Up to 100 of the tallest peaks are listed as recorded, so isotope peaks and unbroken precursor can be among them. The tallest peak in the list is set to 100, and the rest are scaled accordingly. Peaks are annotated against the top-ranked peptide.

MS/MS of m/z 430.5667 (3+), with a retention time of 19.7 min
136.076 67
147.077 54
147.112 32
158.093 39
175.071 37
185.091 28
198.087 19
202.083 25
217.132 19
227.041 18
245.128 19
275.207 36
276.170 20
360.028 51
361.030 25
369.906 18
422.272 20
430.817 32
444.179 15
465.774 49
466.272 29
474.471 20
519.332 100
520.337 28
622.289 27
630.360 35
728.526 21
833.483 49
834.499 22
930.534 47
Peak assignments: 147.112 (y1 +K), 275.207 (y2 +K), 422.272 (y3 +F), 519.332 (y4 +P), 833.483 (y7 +SVQ), 930.534 (y8 +P), 465.774 (y8^2), 175.071 (b2 +SS), 630.360 (y5-NH3), 147.077 (a2), 185.091 (internal PS), 202.083 (internal SN), 217.132 (internal PF-CO), 245.128 (internal PF), 276.170 (internal FK), 466.272 (y8^2+i), 520.337 (y4+i)
Possible sequences:
1. SSNAPSVQPFKK: high
Mods: none | Chemical formula: C57H92N16O18 | Explained intensity: 63% | Bonds covered: 7 of 11 | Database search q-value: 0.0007

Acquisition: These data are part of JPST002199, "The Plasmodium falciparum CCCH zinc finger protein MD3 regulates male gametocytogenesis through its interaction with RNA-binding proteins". The sample: organism: Plasmodium falciparum. Proteins were subjected to digestion with trypsin. Dissociation method: HCD.